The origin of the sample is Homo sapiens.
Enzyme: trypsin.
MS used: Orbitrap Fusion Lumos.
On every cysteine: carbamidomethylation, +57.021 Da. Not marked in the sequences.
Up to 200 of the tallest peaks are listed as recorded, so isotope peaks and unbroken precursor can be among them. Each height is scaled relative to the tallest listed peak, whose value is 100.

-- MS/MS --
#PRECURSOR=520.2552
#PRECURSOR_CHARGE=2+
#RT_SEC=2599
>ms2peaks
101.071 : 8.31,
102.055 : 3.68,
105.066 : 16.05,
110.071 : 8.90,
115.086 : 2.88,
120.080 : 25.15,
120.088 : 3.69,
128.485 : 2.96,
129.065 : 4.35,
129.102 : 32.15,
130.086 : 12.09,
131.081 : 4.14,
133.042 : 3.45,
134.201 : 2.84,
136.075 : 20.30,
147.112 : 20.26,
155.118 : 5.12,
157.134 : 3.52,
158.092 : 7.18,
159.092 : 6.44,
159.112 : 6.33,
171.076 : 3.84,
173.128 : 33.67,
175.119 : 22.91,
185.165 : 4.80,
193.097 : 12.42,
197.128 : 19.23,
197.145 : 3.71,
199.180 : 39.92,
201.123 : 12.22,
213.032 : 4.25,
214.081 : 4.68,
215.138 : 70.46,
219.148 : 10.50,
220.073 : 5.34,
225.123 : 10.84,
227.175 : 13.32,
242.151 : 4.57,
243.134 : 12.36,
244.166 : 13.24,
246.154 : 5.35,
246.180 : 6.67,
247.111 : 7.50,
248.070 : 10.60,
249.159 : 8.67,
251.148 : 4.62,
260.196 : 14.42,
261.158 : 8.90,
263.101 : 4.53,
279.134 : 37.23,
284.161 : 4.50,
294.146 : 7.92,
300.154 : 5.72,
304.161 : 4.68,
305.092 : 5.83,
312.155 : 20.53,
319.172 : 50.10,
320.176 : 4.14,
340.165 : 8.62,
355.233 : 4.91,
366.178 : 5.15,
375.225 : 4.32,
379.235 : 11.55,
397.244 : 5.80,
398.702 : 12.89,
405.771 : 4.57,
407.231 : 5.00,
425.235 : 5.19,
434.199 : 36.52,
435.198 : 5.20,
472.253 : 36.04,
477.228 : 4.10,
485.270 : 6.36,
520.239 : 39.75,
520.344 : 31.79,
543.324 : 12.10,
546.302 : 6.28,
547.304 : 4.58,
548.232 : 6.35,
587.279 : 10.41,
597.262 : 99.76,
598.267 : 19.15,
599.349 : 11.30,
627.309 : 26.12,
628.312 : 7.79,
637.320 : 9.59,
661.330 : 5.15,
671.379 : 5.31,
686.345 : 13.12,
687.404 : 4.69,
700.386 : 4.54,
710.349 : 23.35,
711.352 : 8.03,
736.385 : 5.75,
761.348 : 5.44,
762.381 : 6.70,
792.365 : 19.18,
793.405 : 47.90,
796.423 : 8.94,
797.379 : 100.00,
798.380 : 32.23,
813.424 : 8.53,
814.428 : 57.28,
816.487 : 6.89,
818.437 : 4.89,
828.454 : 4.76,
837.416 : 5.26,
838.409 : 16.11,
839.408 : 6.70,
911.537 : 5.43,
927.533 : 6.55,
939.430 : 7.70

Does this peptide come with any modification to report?
None.

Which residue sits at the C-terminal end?
R, arginine.

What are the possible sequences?
1. ELSLYDGSR, firm

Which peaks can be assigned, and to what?
102.06: a1
136.08: imm Y
158.09: y1-NH3
175.12: y1
215.14: a2
225.12: b2-H2O
243.13: b2
312.16: b3-H2O
319.17: y3
320.18: y3 isotope
425.24: b4-H2O
434.20: y4
597.26: y5
598.27: y5 isotope
710.35: y6
711.35: y6 isotope
797.38: y7
798.38: y7 isotope